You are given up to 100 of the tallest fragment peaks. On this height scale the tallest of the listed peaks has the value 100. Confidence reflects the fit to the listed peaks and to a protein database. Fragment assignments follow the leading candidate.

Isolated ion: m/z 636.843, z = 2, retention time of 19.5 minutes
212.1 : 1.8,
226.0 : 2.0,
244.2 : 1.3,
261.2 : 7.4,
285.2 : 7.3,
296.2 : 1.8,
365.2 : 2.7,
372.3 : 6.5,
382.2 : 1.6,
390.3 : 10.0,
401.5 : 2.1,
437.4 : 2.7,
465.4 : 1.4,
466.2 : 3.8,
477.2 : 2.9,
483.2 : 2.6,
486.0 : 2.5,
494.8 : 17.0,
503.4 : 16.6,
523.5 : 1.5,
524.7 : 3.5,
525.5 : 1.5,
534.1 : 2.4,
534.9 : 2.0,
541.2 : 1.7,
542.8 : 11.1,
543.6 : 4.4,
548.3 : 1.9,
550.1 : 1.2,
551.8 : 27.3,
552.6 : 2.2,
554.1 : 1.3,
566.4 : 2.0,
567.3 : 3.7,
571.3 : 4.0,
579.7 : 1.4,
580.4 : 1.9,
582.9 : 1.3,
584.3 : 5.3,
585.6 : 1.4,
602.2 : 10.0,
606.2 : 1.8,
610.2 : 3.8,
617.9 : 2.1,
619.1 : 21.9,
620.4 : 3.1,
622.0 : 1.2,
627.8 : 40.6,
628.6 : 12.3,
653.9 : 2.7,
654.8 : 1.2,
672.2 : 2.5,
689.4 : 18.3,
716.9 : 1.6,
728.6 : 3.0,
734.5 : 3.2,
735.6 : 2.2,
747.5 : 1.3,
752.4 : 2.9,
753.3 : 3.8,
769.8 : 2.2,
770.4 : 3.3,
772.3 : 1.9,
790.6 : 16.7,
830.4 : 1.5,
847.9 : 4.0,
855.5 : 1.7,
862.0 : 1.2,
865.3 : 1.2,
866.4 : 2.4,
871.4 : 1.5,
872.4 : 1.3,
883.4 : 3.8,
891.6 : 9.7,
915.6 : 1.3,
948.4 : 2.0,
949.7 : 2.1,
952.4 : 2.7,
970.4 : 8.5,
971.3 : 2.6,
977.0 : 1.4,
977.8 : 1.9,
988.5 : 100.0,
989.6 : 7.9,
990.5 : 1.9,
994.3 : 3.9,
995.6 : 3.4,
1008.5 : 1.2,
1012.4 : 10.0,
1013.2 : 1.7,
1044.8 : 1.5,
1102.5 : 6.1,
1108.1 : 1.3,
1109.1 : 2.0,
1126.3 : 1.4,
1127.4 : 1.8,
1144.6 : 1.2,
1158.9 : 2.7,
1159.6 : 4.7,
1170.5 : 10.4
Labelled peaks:
| m/z | ion |
|---|---|
| 261.2 | y2 +NK |
| 390.3 | y3 +E |
| 503.4 | y4 +L |
| 602.2 | y5 +V |
| 689.4 | y6 +S |
| 790.6 | y7 +T |
| 891.6 | y8 +T |
| 988.5 | y9 +P |
| 494.8 | y9^2 |
| 1102.5 | y10 +N |
| 551.8 | y10^2 |
| 1159.6 | y11 +G |
| 285.2 | b3 +LGN |
| 483.2 | b5 +PT |
| 770.4 | b8 +TSV |
| 883.4 | b9 +L |
| 1012.4 | b10 +E |
| 372.3 | y3-18 |
| 970.4 | y9-18 |
| 542.8 | y10-18^2 |
| 365.2 | b4-17 |
| 466.2 | b5-17 |
| 566.4 | b6-18 |
| 567.3 | b6-17 |
| 752.4 | b8-18 |
| 753.3 | b8-17 |
| 866.4 | b9-17 |
| 995.6 | b10-17 |
| 627.8 | parent-18^2 |
| 971.3 | y9-18 13C |
| 989.6 | y9 13C |
| 1013.2 | b10 13C |
Rank 1: LGNPTTSVLENK
Reliability: secure
Lower-ranked matches: none found
Mods: none; Formula: C54H93N15O20; Backbone bonds with an ion: 10 of 11; Species: Anaerotignum neopropionicum; Stretches of unproven order: N11-K12

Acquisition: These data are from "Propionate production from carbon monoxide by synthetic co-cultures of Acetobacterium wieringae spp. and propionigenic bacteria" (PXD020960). Organisms in this study: Acetobacterium wieringae and Anaerotignum neopropionicum DSM 3847. Sample details: strain: Acetobacterium wieringae strain JM + Anaerotignum neopropionicum DSM 3847; material: cell pellet; treatment: carbon monoxide with 20 mM acetate; medium: basal medium with 1 mM formate, 0.1 g/L yeast extract, 20 mM acetate, CO/N2/CO2 (50:30:20) headspace; time: day 4; extract: SDS lysate, in-gel trypsin digest; fraction: gel slice 2. The peptides come from proteins digested with trypsin. The fragmentation method was CID, and the measurements were made on LTQ Orbitrap. Fragment masses are of low resolution, good to about 0.5 m/z.